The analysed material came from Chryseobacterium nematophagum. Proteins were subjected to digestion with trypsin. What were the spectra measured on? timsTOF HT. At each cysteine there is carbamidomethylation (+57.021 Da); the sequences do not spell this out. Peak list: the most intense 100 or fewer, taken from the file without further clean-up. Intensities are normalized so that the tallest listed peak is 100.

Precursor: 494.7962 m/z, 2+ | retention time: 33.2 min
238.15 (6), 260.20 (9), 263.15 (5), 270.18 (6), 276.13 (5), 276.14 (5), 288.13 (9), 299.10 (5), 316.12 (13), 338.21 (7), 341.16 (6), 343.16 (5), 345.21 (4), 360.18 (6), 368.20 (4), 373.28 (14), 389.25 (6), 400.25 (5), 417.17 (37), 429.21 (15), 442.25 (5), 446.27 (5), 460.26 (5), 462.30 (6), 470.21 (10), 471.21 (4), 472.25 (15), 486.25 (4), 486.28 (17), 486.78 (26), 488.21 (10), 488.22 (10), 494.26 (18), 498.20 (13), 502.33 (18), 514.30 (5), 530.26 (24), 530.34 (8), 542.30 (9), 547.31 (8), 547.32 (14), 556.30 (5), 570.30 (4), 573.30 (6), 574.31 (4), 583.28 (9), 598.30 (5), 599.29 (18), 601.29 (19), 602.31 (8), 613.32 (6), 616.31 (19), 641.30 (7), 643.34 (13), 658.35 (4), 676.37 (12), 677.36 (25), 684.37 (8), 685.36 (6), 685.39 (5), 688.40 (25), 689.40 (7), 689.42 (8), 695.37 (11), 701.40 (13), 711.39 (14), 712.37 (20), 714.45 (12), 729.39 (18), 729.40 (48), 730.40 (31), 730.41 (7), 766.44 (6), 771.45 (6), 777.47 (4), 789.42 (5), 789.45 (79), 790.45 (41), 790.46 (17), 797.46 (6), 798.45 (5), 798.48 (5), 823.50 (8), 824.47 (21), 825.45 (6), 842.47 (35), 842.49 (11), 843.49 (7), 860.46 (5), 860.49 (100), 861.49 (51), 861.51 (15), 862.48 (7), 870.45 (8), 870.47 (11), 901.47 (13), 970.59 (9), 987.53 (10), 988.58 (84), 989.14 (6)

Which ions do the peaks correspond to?
y2: 260.20
y3: 373.28
TWE internal: 417.17
WEL internal: 429.21
p-NH3 2+: 486.28
ATWE internal: 488.22
y4: 502.33
TWEL internal: 530.26
WELL internal: 542.30
b5-H2O: 598.30
b5-NH3: 599.29
b5: 616.31
y5: 688.40
y5 13C: 689.40
a6: 701.40
b6-H2O: 711.39
b6-NH3: 712.37
b6: 729.40
b6 13C: 730.40
y6: 789.45
y6 13C: 790.46
b7-H2O: 824.47
b7-NH3: 825.45
b7: 842.47
y7: 860.49
y7 13C: 861.49
p: 988.58

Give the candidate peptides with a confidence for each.
KATWELLK
Confidence in the match: 99%
Lower-ranked matches: nothing close

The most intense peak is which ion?
The signal at m/z 860.49 corresponds to y7, namely the last 7 residues (ATWELLK), charge 1+.